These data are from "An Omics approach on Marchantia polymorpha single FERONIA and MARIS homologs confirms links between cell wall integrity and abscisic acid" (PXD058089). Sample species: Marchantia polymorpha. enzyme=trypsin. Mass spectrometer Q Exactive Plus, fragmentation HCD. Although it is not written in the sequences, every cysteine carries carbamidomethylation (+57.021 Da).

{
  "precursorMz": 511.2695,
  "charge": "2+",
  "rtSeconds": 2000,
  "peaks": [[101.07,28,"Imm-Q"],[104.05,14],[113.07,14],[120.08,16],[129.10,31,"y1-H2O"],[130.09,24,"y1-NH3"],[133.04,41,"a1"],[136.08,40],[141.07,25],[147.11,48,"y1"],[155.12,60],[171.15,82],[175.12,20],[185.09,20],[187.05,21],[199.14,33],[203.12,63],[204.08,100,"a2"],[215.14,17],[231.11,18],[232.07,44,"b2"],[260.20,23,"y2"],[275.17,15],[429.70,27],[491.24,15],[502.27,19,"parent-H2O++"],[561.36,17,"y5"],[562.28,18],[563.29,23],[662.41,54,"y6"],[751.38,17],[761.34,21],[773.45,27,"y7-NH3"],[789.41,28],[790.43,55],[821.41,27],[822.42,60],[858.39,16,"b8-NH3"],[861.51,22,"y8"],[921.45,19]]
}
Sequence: CAQTTSLLK [99%]
PTMs: only the fixed ones
Matched intensity: 39%
Cleavages seen: 6 of 8
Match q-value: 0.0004